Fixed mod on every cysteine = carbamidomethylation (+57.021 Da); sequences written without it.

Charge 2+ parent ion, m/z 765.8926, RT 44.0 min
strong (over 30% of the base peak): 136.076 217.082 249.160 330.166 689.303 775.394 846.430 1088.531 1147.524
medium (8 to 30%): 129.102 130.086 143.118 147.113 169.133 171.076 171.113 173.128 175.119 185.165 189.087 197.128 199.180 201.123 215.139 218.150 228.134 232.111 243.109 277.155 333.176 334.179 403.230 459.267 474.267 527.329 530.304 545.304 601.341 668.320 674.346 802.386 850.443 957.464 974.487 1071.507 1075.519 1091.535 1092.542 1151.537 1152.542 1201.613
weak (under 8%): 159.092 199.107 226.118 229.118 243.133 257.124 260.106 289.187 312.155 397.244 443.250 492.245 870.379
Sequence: TDLINQATEAANAAK, probability 0.99
PTMs: none
Chemical formula: C63H107N19O25
Error: +1.4 ppm
Matched intensity: 40%
Bonds covered: 13 of 14
Stretches of unproven order: T1-D2
Ion assignments: b(3) = 330.166, b(2) = 217.082, y(11) = 1088.531, y(9) = 846.430, y(8) = 775.394, y(1)-H2O = 129.102, y(6) = 545.304, y(1) = 147.113, y(2)-NH3 = 201.123, y(10) = 974.487, y(4) = 403.230, y(5) = 474.267, y(7) = 674.346, y(10)-NH3 = 957.464, y(12) = 1201.613, y(2) = 218.150, a(2) = 189.087, y(11)-NH3 = 1071.507, b(6)-NH3 = 668.320, y(1)-NH3 = 130.086, b(4) = 443.250, y(3) = 289.187, b(3)-H2O = 312.155, internal-AAN = 257.124

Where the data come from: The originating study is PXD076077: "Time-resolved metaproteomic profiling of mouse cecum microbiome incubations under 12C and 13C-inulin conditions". Mouse cecal microbial communities were incubated anaerobically in diluted medium with inulin, either unlabeled or uniformly 13C-labeled, to trace substrate assimilation into proteins by proteomic stable isotope probing. Samples were taken over a 24-hour time course (0–24 h) with biological replicates and analysed by label-free metaproteomics. Proteins were cut into peptides with trypsin. For these measurements the instrument was Orbitrap Fusion and fragmentation was done by HCD.